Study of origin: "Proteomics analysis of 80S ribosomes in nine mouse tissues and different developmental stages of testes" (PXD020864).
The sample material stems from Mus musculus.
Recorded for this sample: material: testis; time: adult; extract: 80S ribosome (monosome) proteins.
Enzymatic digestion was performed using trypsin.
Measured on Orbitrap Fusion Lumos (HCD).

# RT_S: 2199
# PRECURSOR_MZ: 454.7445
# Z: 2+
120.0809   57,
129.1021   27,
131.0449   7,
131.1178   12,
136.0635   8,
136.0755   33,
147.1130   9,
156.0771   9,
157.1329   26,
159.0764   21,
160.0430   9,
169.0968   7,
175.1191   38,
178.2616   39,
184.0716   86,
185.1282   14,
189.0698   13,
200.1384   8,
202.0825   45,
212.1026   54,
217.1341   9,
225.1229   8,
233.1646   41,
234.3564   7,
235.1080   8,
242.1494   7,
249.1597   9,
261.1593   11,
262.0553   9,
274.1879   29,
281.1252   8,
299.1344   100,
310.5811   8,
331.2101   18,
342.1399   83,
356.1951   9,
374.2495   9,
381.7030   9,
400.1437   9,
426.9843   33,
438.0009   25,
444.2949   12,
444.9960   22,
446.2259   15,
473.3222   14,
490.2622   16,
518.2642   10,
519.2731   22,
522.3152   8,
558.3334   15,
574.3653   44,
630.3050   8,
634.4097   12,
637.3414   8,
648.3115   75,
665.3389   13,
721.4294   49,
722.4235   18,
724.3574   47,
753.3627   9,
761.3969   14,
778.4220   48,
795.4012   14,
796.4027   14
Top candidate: LASFTDVR
Estimated confidence: confident, 99%
Alternatives: none in contention
Modifications: none
Share of listed intensity explained: 16%
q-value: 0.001
Source protein: Dynein axonemal intermediate chain 4 (Dnai4, E9PYY5)
Location: 170-177
Taxon: Mus musculus
Precursor neutral mass: 907.474 Da
Assignments:
m/z 120.0809: immonium F
m/z 157.1329: a2
m/z 175.1191: y1
m/z 185.1282: b2
m/z 274.1879: y2
m/z 490.2622: y4
m/z 724.3574: y6
m/z 795.4012: y7
Probable co-eluting peptide: MGYNIGVR [z=2] - b2 189.0698, y3 331.2101, y4 444.2949, y5 558.3334, y7 778.4220